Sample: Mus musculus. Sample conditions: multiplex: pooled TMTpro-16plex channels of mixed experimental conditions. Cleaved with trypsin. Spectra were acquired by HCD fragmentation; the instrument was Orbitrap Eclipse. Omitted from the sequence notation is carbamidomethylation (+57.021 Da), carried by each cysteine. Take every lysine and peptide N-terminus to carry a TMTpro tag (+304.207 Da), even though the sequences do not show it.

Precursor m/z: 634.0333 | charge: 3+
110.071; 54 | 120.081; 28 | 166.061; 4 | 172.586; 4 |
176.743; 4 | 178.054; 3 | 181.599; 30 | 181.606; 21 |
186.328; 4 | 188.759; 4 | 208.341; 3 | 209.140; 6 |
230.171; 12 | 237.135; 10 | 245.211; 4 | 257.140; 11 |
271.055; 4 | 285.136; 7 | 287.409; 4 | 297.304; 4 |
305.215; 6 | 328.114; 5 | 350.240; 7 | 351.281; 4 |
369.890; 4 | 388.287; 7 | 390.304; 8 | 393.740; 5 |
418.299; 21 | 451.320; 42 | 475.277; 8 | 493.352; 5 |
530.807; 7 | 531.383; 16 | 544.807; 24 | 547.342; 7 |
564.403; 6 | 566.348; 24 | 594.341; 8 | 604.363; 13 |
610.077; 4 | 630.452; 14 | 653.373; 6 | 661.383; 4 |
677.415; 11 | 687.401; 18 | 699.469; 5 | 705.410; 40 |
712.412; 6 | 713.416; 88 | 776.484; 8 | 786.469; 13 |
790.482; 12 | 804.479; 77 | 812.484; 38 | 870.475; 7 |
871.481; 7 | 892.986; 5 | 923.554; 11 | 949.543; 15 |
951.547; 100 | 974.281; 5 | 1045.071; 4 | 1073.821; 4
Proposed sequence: IEGTVFHVFDK (99%)
Formula: C77[13C]14H140N16[15N]4O23; Calculated mass: 1899.0751 Da; Matched intensity: 73%; From protein: Exosome complex exonuclease RRP44 (Dis3, Q9CSH3); Residues: 896-906; Species: Mus musculus
Peak assignments:
951.547 b6
713.416 y3
804.479 b5
110.071 imm H
451.320 y1
705.410 b4
812.484 y4
120.081 imm F
566.348 y2
544.807 b7^2
418.299 b1
687.401 b4-H2O
949.543 y5
604.363 b3
786.469 b5-H2O
677.415 a4
257.140 internal FH-CO
923.554 a6
237.135 internal HV
390.304 a1
594.341 b8^2
776.484 a5
475.277 y5^2
285.136 internal FH
547.342 b2
209.140 internal HV-CO
305.215 tag ion